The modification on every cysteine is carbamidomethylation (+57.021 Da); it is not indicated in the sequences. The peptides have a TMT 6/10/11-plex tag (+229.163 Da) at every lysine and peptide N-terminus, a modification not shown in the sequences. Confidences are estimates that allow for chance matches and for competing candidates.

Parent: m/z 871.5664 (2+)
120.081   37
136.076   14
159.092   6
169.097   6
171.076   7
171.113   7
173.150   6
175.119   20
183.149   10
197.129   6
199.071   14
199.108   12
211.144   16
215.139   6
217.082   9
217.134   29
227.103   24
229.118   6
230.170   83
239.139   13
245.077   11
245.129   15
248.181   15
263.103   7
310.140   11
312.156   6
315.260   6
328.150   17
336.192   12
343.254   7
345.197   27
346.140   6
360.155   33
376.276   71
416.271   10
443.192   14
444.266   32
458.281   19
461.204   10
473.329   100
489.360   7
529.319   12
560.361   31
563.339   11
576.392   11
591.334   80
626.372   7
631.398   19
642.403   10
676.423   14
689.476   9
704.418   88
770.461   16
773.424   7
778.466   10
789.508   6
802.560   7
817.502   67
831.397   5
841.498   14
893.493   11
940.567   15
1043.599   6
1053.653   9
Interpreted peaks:
* 376.276 = y1
* 489.360 = y2
* 576.392 = y3
* 689.476 = y4
* 802.560 = y5
* 343.254 = b1
* 458.281 = b2
* 529.319 = b3
* 642.403 = b4
* 770.461 = b5
* 841.498 = b6
* 940.567 = b7
* 1053.653 = b8
* 315.260 = a1
* 230.170 = cleaved tag
Sequence: LDALQAVILSIK
Match probability: 99%
PTMs: only the fixed ones | Monoisotopic mass: 1741.1119 Da | Mass error: +3.6 ppm | Explained intensity: 24% | Backbone bonds with an ion: 11 of 11 | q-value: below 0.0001 | Taxon: Synechococcus elongatus | Neutral mass: 1741.118 Da
Probable second peptide in the scan: DVFILPETPFDTLDFASPK, 3+, precursor 870.81. Ions: b2 444.266, y2 473.329, y3 560.361, b3 591.334, y4 631.398, b4 704.418, y5 778.466, b5 817.502, y6 893.493, b7 1043.599

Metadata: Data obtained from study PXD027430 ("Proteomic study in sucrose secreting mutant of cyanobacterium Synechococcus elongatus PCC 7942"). Sample from Synechococcus elongatus PCC 7942 = FACHB-805. Experimental condition: strain: PCC 7942. The proteins were cleaved with trypsin. Measurements were performed with Q Exactive HF as the instrument.